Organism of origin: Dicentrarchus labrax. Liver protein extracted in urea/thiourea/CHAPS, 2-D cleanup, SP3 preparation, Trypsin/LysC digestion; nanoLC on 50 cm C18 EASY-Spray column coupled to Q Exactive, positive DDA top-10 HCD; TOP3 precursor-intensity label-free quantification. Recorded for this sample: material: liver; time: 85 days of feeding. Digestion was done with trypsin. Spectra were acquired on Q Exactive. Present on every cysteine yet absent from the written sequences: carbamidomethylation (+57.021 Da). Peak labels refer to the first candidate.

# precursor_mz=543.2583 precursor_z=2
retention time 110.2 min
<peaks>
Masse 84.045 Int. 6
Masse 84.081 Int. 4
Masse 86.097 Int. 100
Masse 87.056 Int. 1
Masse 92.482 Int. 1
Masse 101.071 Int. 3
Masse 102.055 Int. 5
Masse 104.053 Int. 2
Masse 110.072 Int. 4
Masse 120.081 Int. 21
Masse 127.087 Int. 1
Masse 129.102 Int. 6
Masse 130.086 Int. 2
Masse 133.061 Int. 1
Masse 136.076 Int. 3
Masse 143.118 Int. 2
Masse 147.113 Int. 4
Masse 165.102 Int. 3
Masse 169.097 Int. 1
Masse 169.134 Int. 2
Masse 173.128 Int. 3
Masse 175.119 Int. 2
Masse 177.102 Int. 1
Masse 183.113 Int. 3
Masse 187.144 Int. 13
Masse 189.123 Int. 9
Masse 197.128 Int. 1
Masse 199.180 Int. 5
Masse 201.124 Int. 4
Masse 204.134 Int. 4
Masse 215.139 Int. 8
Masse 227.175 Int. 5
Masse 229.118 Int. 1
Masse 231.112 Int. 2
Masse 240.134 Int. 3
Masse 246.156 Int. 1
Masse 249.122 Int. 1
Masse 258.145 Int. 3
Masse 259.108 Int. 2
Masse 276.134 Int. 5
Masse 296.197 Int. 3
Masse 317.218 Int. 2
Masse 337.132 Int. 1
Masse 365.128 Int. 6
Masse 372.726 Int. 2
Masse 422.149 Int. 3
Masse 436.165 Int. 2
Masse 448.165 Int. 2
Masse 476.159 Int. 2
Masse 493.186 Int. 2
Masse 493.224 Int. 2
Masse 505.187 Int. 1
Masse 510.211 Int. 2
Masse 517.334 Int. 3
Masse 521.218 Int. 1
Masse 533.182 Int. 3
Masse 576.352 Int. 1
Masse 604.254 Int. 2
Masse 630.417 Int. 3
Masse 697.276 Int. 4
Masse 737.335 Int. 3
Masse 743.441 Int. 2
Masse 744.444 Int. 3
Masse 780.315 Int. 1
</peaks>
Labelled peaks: y2 +IG (189.123), b2 +FQ (276.134), b3 +C (436.165), b4 +G (493.186), b6 +FG (697.276), b2-NH3 (259.108), b4-NH3 (476.159), VT-CO internal (173.128), VT-H2O internal (183.113), TI-CO internal (187.144), TI-H2O internal (197.128), VT internal (201.124), TI internal (215.139), GVT-H2O internal (240.134), GVT internal (258.145), CGF internal (365.128), CGFG internal (422.149), Imm-Q-NH3 (84.045), Imm-L/I (86.097), Imm-Q (101.071), Imm-F (120.081)
Call: FQCGFGVTIG 0.99
PTMs: only the fixed ones | Formula: C49H72N12O14S | Monoisotopic mass: 1084.5012 Da | Matched intensity: 66% | Cleavages seen: 5 of 9 | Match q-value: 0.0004 | Measured neutral mass: 1084.502 Da